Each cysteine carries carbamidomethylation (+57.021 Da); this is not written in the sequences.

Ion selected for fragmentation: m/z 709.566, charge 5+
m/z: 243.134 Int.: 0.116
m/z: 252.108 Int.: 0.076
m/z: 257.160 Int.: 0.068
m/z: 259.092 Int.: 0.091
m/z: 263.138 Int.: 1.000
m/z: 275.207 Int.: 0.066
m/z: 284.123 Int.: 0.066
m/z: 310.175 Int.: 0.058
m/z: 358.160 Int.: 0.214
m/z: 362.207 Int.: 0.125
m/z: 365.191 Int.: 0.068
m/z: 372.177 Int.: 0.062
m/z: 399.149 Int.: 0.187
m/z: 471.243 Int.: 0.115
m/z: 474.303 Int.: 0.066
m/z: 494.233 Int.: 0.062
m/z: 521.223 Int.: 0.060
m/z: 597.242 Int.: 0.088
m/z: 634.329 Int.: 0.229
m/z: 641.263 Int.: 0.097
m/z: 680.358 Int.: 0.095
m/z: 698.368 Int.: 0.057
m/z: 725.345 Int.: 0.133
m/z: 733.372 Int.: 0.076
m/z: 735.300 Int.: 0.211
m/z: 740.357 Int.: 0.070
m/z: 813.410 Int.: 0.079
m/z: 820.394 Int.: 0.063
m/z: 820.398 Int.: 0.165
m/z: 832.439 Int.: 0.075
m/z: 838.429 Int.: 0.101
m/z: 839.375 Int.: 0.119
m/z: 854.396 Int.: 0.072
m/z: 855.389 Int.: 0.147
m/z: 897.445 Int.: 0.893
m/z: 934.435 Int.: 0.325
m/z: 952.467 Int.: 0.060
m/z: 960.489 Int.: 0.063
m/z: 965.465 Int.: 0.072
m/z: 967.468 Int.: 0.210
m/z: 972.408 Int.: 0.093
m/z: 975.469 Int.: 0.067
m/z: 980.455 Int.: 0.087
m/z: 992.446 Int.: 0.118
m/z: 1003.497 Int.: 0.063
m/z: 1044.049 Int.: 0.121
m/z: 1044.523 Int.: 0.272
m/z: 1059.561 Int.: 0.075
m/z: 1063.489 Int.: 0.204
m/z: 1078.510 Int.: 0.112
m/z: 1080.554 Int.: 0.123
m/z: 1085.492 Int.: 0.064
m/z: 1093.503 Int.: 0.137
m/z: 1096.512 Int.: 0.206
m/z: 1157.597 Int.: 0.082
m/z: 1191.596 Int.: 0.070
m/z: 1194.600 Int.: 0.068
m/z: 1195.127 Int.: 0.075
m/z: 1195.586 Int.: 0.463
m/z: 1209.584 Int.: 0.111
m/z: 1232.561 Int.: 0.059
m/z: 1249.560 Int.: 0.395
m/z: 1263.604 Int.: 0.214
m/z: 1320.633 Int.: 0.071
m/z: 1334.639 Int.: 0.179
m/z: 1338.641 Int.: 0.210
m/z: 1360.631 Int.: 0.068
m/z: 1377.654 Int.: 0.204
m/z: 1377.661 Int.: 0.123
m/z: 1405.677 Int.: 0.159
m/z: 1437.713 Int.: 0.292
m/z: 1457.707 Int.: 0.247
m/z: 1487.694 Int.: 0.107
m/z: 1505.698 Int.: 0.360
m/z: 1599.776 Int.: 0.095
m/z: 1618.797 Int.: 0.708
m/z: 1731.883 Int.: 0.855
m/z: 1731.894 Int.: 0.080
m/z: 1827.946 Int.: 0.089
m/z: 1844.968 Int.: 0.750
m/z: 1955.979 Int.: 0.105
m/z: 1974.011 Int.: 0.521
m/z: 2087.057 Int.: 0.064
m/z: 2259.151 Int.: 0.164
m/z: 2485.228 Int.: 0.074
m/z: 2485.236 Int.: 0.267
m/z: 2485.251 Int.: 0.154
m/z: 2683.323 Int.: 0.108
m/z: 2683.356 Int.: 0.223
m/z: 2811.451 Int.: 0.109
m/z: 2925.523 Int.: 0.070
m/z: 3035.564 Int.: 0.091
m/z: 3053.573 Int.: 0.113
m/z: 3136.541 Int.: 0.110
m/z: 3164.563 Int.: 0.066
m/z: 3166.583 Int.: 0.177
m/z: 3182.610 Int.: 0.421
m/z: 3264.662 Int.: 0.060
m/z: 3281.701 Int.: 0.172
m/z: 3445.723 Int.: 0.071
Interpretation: VYVEELKPTPEGDLEILLQKWENGECAQKK
How sure: 99%
Alternatives: none
PTMs: only the fixed ones; Theoretical neutral mass: 3542.7967 Da; Intensity explained: 56%; Cleavages seen: 22 of 29; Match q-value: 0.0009; Protein match: Beta-lactoglobulin (LGB, P02754); Location: 57-86; Observed mass: 3542.794 Da; Order not shown by the fragments: V1-Y2, E5-L6, P8-T9, G12-D13, G24-E25, A27-Q28
Matched peaks: b2 = 263.138 | y14 = 1731.883 | y15 = 1844.968 | y13 = 1618.797 | y16 = 1974.011 | y27 = 3182.610 | y10 = 1249.560 | y12 = 1505.698 | y8 = 934.435 | y21 = 2485.236 | b13 = 1457.707 | y5 = 634.329 | y23 = 2683.356 | int VEE = 358.160 | y9 = 1063.489 | int PEGD = 399.149 | y28 = 3281.701 | y7 = 820.398 | y19 = 2259.151 | b3 = 362.207 | y11 = 1377.661 | y17 2+ = 1044.049 | int EL = 243.134 | b8-NH3 2+ = 471.243 | y26 = 3053.573 | y24 = 2811.451 | y12-H2O = 1487.694 | y16-H2O = 1955.979 | y26-H2O = 3035.564 | int EE = 259.092 | y15-NH3 = 1827.946 | b6 = 733.372 | b9 = 1059.561 | y20 2+ = 1194.600 | y11-NH3 = 1360.631 | int QK = 257.160 | int PEG = 284.123 | y27-H2O = 3164.563 | y4 = 474.303 | y2 = 275.207 | y17 = 2087.057 | int EEL = 372.177 | int YVEE = 521.223 | y28-NH3 = 3264.662

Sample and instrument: The sample was sourced from Homo sapiens. Protease used: trypsin. Spectra from Q Exactive, fragmentation method HCD.